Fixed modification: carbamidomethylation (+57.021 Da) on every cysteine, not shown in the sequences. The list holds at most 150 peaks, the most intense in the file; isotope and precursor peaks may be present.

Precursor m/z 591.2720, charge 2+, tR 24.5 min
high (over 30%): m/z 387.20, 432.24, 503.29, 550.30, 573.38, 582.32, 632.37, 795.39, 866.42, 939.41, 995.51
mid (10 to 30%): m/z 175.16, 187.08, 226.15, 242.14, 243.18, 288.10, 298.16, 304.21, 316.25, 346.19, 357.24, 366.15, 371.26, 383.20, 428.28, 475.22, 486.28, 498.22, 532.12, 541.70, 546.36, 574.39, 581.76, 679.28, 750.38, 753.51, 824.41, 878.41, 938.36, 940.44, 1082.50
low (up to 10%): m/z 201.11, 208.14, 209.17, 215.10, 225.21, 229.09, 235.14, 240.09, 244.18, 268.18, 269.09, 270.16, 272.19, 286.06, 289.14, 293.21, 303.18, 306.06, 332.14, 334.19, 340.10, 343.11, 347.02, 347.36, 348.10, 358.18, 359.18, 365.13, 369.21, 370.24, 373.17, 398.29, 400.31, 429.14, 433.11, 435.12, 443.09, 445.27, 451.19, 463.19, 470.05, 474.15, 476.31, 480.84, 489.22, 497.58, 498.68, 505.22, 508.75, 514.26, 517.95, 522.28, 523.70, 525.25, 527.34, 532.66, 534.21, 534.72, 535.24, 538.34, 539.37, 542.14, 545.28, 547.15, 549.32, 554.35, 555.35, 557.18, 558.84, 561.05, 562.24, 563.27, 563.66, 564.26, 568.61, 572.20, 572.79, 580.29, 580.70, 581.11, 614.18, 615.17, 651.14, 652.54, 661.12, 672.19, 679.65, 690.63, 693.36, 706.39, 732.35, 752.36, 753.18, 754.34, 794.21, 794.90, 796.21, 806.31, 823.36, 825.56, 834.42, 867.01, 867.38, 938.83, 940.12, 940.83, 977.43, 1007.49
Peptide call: VSEAYEAQER
Match probability: 99%
Precursor mass error: -5.6 ppm; Explained intensity: 48%; Backbone bonds with an ion: 9 of 9; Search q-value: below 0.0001; Protein's organism: Prymnesium parvum; Precursor neutral mass: 1180.529 Da; Order not fixed by the main ion series: none
What each peak is: y1 at 175.16; b2 at 187.08; a3 at 288.10; b3-H2O at 298.16; y2 at 304.21; b3 at 316.25; b4-H2O at 369.21; b4 at 387.20; y3 at 432.24; y3 iso1 at 433.11; y4-NH3 at 486.28; y8++ at 498.22; y4 at 503.29; y9++ at 541.70; b5 at 550.30; precursor-H2O++ at 582.32; y5 at 632.37; b6 at 679.28; b7-H2O at 732.35; b7 at 750.38; y6 at 795.39; y6 iso1 at 796.21; y7 at 866.42; b8 at 878.41; y8-H2O at 977.43; y8 at 995.51; b9 at 1007.49; y9 at 1082.50

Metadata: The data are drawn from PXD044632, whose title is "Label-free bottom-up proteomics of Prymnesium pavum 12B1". The biological source of the sample is Prymnesium parvum. Sample conditions: strain: 12B1; material: lyophilized cell pellet; extract: tryptic peptides (urea/SDS lysate). Protein digestion was performed with trypsin. Run on Orbitrap Fusion, fragmented with CID. The fragment scans are low resolution (about ±0.5 m/z).